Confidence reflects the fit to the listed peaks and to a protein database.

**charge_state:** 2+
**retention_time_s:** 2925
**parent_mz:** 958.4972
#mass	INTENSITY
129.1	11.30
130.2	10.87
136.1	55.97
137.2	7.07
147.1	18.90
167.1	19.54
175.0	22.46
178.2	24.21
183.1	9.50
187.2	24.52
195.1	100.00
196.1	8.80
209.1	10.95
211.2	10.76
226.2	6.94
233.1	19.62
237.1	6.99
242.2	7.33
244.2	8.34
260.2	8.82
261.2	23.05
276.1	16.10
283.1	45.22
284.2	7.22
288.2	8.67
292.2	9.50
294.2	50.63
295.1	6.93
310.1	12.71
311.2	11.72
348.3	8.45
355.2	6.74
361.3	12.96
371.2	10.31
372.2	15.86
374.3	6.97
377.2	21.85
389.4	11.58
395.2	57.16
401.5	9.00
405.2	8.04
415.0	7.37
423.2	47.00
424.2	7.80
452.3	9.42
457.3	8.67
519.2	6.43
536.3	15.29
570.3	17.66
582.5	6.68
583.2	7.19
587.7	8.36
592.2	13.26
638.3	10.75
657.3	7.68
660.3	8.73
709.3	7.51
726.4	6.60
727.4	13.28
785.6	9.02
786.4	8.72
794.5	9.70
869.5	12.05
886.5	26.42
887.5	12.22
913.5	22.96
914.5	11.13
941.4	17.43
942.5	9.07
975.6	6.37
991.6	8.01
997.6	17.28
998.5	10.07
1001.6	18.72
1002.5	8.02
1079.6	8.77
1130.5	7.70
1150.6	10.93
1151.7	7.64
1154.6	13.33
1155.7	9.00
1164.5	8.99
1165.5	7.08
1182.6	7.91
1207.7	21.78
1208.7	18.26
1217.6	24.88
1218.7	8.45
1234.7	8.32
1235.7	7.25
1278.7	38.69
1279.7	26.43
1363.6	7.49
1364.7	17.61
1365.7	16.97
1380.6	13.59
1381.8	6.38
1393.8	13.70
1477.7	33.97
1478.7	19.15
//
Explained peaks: no ion series assigned
Match: not identified
Neutral mass: 1914.980 Da

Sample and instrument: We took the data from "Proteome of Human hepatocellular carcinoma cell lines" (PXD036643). The sample originates from Homo sapiens. The sample: run type: fraction series; strain: HCCLM3; material: cultured cells; health: hepatocellular carcinoma; medium: DMEM with 10% fetal bovine serum; extract: whole-cell lysate tryptic peptides, high-pH reversed-phase fractionated; fraction: 4. Proteins were proteolysed with trypsin. Note that the data were acquired on Q Exactive HF with HCD fragmentation. Fragment masses are of low resolution, good to about 0.5 m/z.